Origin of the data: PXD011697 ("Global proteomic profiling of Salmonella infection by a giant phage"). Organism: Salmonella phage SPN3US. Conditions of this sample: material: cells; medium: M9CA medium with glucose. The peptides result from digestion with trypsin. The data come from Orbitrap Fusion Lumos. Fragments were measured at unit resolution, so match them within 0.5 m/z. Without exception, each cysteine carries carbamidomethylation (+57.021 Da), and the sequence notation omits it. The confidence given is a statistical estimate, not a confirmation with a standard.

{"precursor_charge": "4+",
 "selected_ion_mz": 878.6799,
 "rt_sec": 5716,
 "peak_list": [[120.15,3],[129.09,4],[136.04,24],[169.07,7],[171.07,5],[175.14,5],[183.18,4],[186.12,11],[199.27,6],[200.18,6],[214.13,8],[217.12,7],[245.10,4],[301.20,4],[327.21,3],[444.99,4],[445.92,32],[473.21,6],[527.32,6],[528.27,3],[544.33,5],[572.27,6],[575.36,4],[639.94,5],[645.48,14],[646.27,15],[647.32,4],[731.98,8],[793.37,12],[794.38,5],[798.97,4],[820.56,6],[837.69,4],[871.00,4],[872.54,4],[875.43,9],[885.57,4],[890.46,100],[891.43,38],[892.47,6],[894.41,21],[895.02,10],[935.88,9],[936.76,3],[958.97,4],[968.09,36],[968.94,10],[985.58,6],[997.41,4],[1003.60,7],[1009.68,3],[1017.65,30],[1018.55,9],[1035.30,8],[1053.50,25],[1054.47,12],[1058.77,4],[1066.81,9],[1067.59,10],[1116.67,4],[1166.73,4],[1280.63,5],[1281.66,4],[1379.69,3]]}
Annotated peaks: 175.14 is y1 | 575.36 is y5 | 646.27 is y6 | 793.37 is y7 | 890.46 is y8 | 445.92 is y8²⁺ | 1053.50 is y9 | 527.32 is y9²⁺ | 1166.73 is y10 | 1280.63 is y11 | 1379.69 is y12 | 186.12 is b2 | 301.20 is b3 | 731.98 is b13²⁺ | 894.41 is b16²⁺ | 968.09 is b17²⁺ | 1017.65 is b18²⁺ | 1066.81 is b19²⁺ | 1116.67 is b20²⁺ | 327.21 is y3-H2O | 169.07 is b2-NH3 | 958.97 is b17-H2O²⁺ | 572.27 is a6 | 120.15 is imm(F) | 136.04 is imm(Y) | 647.32 is y6 iso1 | 794.38 is y7 iso1 | 891.43 is y8 iso1 | 1054.47 is y9 iso1 | 1281.66 is y11 iso1
ID: GQDDAIM[Oxidation]EQHHIAPIDM[Oxidation]VVVNLYPFAETVAR (near certain)
Mass error: -0.2 ppm; Observed mass: 3510.690 Da